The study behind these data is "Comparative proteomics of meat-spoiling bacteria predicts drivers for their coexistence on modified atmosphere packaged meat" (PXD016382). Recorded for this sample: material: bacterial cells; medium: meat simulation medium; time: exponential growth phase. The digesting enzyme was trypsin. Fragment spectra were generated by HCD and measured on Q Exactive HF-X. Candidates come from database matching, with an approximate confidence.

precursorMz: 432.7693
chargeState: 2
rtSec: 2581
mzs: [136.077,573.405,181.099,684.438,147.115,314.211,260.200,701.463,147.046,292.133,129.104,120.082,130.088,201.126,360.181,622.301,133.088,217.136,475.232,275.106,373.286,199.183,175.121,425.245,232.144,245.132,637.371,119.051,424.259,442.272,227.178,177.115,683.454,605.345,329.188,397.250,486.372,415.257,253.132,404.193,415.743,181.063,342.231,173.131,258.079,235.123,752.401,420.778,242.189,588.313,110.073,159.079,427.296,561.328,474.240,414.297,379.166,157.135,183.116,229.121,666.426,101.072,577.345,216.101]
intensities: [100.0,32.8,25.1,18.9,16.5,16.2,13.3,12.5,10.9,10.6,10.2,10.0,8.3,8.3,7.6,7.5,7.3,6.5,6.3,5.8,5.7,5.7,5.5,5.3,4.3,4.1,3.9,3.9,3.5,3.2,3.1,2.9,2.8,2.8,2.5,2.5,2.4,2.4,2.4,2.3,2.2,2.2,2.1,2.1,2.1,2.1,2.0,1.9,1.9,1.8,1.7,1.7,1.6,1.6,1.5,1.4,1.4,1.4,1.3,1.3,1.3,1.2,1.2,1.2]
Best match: YQSLLIK (prob. 99%)
Molecular formula: C41H69N9O11
Theoretical neutral mass: 863.5117 Da
Precursor error: +14.3 ppm
Share of listed intensity explained: 67%
Measured neutral mass: 863.524 Da
Stretches of unproven order: none
Interpreted peaks: imm Q = 101.072, y1-H2O = 129.104, y1-NH3 = 130.088, imm Y = 136.077, y1 = 147.115, internal-SL-CO = 173.131, internal-SL-H2O = 183.116, internal-LL-CO = 199.183, internal-SL = 201.126, internal-QS = 216.101, internal-LL = 227.178, y2-H2O = 242.189, y2 = 260.200, b2-NH3 = 275.106, b2 = 292.133, internal-SLL = 314.211, internal-QSL = 329.188, y6-H2O++ = 342.231, y3 = 373.286, b3 = 379.166, p-NH3++ = 424.259, internal-SLLI = 427.296, internal-QSLL = 442.272, b4-H2O = 474.240, y4 = 486.372, y5 = 573.405, b5-NH3 = 588.313, y6-H2O = 683.454, y6-NH3 = 684.438, y6 = 701.463